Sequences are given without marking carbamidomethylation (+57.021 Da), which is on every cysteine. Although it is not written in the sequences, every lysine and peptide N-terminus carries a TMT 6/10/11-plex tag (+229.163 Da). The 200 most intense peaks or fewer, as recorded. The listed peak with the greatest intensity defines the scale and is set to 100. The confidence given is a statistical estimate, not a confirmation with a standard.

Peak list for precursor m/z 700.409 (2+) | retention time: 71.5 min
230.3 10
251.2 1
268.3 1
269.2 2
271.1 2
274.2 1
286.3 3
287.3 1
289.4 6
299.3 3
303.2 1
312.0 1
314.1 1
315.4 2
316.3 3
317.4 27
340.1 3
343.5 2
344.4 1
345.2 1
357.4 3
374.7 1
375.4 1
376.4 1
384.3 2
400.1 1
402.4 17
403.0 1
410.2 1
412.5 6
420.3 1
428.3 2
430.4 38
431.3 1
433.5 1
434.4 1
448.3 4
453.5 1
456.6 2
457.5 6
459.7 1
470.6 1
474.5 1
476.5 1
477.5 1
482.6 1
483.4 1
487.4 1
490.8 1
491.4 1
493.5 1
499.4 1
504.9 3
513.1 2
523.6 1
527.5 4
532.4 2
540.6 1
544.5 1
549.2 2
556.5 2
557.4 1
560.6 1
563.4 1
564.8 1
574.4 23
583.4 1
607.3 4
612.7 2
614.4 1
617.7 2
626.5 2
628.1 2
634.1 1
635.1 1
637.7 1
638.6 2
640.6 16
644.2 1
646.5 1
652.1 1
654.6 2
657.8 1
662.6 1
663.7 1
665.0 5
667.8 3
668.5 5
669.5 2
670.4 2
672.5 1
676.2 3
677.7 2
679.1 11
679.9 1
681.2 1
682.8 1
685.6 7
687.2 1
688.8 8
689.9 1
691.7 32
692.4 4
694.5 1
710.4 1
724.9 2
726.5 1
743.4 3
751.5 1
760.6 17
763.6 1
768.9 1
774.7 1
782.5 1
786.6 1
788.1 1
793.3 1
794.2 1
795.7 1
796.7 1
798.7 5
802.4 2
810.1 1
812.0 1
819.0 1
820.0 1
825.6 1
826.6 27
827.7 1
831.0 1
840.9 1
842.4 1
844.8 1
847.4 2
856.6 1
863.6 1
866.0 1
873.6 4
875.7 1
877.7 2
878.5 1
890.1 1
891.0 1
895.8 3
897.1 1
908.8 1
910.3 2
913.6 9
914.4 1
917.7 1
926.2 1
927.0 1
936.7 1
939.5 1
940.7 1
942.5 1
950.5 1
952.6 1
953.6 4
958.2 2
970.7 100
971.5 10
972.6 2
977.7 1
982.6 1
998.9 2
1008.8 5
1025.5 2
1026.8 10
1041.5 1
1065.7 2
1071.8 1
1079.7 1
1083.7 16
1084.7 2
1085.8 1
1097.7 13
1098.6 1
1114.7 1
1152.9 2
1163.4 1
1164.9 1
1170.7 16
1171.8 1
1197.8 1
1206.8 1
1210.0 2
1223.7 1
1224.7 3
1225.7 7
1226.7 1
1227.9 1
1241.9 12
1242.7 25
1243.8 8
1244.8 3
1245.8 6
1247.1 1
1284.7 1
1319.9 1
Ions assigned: 970.7: y9, 430.4: b2, 691.7: prec-H2O++, 826.6: b6, 317.4: b1, 574.4: y5, 402.4: a2, 760.6: y7, 640.6: b4, 1083.7: y10, 1097.7: b9, 1026.8: b8, 971.5: y9 isotope, 913.6: b7, 685.6: y6-H2O, 1225.7: b10, 289.4: a1, 412.5: b2-H2O, 798.7: a6, 1008.8: b8-H2O, 873.6: y8, 527.5: b3, 953.6: y9-NH3, 743.4: y7-NH3, 286.3: y2-NH3, 1065.7: y10-H2O, 1084.7: y10 isotope, 914.4: b7 isotope, 827.7: b6 isotope, 1098.6: b9 isotope, 1226.7: b10 isotope, 431.3: b2 isotope
Plausible peptides:
1. SLPIGESLAQR: 99%
PTMs: only the fixed ones; Formula: C58[13C]4H107N16[15N]O19; Bonds covered: 9 of 10; Protein: Small ribosomal subunit protein mS39 (Ptcd3, Q14C51); Position in protein: 638-648; Taxon: Mus musculus; Order not shown by the fragments: G5-E6

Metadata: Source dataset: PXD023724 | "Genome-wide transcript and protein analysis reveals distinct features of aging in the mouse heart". Organism of origin: Mus musculus. Peptides were produced with trypsin as the protease. Mass spectrometer: Orbitrap Fusion. Fragmentation method: CID. Fragment tolerance: 0.5 m/z.